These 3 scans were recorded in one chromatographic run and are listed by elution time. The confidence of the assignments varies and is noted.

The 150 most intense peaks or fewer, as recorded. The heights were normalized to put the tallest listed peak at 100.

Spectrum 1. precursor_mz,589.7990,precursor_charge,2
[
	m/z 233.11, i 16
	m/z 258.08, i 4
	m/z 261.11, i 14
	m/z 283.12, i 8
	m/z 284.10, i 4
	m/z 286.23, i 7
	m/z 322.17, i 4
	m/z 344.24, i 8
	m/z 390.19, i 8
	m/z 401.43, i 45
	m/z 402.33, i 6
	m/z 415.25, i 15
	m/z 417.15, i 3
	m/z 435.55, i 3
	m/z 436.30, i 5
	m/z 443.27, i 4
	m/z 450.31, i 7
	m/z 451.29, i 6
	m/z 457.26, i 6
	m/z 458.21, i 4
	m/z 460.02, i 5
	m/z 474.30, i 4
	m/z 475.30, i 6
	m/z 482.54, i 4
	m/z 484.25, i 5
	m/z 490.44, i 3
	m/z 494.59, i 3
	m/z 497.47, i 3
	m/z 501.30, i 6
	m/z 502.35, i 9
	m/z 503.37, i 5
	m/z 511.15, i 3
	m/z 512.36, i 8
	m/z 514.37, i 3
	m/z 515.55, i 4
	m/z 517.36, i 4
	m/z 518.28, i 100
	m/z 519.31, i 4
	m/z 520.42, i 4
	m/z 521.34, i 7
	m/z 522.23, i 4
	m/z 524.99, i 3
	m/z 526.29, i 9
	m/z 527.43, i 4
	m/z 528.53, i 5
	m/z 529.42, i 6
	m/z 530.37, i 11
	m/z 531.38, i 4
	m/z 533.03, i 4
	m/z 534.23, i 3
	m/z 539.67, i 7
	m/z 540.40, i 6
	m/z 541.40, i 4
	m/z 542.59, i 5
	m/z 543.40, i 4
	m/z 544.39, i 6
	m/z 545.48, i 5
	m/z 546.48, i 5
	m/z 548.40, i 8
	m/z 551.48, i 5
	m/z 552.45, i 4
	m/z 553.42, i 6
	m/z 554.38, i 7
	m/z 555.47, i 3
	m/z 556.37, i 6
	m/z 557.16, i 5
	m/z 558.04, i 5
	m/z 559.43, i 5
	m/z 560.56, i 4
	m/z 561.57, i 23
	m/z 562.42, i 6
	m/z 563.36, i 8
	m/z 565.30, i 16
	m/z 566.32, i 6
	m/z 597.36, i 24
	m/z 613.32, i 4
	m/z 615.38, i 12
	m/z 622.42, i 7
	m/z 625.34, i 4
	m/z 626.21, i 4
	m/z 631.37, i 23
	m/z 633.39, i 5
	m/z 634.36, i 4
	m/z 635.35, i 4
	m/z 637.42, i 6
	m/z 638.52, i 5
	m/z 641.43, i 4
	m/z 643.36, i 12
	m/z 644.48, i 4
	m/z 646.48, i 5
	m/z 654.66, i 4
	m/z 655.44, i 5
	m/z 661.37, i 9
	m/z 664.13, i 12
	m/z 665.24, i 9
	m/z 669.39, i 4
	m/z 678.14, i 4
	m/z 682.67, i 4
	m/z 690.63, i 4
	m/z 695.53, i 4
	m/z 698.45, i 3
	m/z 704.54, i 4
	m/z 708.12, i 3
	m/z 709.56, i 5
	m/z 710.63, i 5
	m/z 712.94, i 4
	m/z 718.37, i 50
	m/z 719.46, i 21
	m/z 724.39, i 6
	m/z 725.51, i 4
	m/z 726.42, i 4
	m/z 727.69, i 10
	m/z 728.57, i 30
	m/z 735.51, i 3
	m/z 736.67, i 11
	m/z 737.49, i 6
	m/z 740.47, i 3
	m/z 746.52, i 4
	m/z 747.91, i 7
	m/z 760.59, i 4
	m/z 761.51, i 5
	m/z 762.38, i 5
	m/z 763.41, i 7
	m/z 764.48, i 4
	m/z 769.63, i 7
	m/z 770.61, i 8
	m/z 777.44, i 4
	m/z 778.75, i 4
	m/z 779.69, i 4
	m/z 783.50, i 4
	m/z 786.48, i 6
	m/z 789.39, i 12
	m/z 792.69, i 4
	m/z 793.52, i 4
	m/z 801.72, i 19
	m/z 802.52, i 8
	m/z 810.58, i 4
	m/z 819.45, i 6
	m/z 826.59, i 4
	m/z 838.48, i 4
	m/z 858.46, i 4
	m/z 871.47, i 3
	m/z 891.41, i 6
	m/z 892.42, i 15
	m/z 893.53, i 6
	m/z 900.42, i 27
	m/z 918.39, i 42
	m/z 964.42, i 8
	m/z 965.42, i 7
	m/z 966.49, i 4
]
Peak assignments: 518.28: y4, 631.37: y5 +L, 718.37: y6 +S, 789.39: y7 +A, 918.39: y8 +T(fo), 390.19: b3 +FIT(fo), 661.37: b6 +ASL, 443.27: b4-H2O, 643.36: b6-H2O, 233.11: a2, 261.11: y2 or b2, 900.42: b8-H2O or y8-H2O, 519.31: y4 isotope, 644.48: b6-H2O isotope, 719.46: y6 isotope
Assignment: FIT(fo)ASLPC(cam)NK
Assignment confidence: 0.80
Other possibilities: FITAS(fo)LPC(cam)NK (prob. 0.05)
Positional isomers that this scan does not fully resolve.

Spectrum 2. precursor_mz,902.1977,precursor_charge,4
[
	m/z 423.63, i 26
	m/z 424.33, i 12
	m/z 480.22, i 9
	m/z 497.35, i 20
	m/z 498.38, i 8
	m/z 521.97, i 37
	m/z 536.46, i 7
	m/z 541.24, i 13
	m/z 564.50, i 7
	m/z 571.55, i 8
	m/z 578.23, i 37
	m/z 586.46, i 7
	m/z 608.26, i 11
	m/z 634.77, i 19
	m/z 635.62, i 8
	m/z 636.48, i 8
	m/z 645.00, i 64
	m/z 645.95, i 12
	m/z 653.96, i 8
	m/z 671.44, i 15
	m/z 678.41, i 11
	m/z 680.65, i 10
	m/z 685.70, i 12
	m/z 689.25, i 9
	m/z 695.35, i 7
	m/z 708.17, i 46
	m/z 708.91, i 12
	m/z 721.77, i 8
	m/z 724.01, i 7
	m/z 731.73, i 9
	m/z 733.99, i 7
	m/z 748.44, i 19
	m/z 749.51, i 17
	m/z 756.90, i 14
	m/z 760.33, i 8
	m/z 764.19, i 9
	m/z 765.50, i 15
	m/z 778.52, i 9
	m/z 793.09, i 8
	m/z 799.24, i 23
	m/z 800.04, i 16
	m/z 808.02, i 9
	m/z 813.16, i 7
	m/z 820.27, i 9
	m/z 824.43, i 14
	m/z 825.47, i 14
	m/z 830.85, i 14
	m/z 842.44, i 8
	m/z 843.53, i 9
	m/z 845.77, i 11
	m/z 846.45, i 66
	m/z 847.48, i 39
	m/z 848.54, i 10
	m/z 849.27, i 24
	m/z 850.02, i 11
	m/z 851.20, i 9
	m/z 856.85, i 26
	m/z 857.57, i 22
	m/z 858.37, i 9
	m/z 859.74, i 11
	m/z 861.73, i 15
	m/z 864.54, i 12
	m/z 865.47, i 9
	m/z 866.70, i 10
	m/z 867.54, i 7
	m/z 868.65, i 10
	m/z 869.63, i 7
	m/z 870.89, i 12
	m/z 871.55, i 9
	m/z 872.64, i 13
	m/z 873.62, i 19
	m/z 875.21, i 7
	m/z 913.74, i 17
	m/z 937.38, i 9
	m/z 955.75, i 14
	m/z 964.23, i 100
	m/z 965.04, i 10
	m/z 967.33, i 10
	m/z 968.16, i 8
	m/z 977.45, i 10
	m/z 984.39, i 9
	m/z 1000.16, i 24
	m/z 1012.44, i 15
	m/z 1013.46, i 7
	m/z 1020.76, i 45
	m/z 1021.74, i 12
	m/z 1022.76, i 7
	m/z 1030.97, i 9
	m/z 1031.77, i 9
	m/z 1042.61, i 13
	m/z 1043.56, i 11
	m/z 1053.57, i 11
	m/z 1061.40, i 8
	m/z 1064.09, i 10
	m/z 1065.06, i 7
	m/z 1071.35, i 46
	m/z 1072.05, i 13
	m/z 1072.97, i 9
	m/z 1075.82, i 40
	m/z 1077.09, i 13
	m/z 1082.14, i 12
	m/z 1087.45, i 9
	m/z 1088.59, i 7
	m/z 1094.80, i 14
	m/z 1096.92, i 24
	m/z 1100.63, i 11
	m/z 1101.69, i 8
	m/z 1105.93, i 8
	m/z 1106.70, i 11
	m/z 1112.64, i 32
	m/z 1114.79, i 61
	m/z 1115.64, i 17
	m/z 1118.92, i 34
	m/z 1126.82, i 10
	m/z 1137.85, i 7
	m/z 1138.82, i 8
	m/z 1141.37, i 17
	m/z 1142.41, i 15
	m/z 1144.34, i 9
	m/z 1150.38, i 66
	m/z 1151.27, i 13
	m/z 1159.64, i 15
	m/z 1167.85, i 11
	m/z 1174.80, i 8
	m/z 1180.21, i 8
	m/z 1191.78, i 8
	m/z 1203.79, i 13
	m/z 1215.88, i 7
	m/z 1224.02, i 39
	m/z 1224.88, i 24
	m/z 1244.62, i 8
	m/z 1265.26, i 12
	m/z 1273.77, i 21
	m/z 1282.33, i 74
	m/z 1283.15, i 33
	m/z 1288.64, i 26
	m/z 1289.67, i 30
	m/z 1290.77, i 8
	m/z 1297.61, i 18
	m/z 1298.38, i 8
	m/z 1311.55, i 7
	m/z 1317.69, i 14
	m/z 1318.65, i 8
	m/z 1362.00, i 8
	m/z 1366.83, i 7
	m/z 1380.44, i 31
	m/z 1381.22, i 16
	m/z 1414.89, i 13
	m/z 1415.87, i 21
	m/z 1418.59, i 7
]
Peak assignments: 541.24: y4, 678.41: y5 +H, 846.45: y7 +PA, 1042.61: y9 +PV, 521.97: y9++, 913.74: y16++, 964.23: y17++ +T, 1020.76: y18++ +L, 1071.35: y19++ +T, 1114.79: y20++ +S, 1150.38: y21++ +A, 1224.02: y22++ +F, 1362.00: y24++ +EF, 1075.82: y30+++, 1118.92: y31+++ +E, 608.26: b6, 695.35: b7 +S, 1012.44: b10 +TSE, 1159.64: b11 +F, 653.96: b12++ +F, 1061.40: b20++, 1282.33: b24++, 1380.44: b26++ +PV, 847.48: y7 isotope, 1013.46: b10 isotope
Assignment: NHEGGLSTSEFFASTLTLDNLGRDPVPAHQTHR picked at isotope +1
Assignment confidence: 0.95
Mods: none | Elemental formula: C155H238N48O52 | Monoisotopic mass: 3603.7455 Da | Cleavages seen: 18 of 32

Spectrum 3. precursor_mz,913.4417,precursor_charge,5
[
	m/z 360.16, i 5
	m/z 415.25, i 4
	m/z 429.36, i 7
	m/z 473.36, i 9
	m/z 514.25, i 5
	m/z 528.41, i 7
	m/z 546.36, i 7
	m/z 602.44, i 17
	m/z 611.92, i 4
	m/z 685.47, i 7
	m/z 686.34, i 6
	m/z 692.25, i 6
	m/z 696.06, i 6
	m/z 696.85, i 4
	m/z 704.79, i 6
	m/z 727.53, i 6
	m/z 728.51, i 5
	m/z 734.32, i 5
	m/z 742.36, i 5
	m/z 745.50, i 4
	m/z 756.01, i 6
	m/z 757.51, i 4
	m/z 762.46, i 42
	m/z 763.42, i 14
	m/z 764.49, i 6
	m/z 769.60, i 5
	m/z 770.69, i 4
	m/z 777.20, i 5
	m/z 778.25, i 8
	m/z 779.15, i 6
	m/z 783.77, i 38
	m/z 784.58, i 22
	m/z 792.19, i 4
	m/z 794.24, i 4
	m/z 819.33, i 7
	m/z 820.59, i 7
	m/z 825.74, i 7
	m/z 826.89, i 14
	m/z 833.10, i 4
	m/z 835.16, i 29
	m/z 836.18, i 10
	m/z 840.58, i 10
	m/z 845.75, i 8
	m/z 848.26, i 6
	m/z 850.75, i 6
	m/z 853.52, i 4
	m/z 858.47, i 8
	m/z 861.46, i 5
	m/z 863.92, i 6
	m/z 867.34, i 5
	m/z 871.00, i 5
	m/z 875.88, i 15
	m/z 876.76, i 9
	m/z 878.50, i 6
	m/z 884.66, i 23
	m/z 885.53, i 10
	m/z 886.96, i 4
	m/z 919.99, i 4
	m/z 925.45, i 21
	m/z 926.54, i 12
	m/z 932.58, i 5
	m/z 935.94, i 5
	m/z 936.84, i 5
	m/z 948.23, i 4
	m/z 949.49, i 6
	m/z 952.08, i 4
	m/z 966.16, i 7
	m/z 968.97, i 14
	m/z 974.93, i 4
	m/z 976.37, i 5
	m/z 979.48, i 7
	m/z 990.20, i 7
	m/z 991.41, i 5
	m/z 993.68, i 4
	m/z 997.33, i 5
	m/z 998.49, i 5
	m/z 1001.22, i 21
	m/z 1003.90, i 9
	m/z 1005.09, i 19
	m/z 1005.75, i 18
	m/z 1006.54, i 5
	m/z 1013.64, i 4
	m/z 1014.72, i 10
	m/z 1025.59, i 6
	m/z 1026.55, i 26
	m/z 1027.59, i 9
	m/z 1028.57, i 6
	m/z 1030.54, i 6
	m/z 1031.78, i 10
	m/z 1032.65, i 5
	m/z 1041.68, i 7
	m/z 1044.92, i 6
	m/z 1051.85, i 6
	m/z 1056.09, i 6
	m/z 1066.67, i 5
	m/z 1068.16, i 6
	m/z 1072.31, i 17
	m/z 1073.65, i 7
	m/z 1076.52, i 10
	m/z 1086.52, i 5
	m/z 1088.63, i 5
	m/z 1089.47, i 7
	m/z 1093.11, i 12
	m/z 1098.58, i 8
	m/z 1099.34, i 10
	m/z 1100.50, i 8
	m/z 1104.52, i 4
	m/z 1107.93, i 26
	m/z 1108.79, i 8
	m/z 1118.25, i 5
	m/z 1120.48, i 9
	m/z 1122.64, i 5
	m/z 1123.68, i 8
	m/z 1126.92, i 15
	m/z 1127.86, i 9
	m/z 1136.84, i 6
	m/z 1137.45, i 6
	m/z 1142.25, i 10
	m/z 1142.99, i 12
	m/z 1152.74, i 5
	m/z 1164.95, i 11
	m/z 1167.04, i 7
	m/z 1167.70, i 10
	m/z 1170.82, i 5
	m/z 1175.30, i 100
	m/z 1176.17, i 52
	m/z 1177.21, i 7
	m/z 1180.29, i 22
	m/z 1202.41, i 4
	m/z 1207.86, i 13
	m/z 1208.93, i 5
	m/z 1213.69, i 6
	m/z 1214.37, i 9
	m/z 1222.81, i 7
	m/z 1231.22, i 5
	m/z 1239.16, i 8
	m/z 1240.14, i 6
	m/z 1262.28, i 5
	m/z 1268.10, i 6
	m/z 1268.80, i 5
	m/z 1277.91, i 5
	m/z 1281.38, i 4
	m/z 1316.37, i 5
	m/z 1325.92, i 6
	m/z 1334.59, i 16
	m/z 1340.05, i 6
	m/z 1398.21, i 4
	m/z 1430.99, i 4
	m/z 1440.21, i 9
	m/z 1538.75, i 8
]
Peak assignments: 473.36: y4, 602.44: y5 +E, 762.46: y6 +C(cam), 925.45: y7 +Y, 1026.55: y8 +T, 1175.30: y19++, 1239.16: y20++ +Q, 546.36: b5, 835.16: b16++, 884.66: b17++ +V, 1107.93: b21++, 1142.25: b31+++, 763.42: y6 isotope, 926.54: y7 isotope, 1027.59: y8 isotope
Assignment: FISVVPSNFIGHLSGLVFNGQPYMDQC(cam)KDGDITYC(cam)ELNAR picked at isotope +1
Assignment confidence: 0.75
Other possibilities: FISVVPSNFIGHLSGLVFN(deam)GQPYMDQC(cam)KDGDITYC(cam)ELNAR (prob. 0.10)
A deamidated peptide is hard to tell from a heavier isotope of the unmodified one.

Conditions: The study's record names Mus musculus and Rattus norvegicus. Sample conditions: material: brain membrane fraction; treatment: affinity purification with anti-NRX1-3; method: Orbitrap Elite, CID top10. Enzyme: trypsin. Tandem mass spectra were obtained by CID. Fragment masses are of low resolution, good to about 0.5 m/z.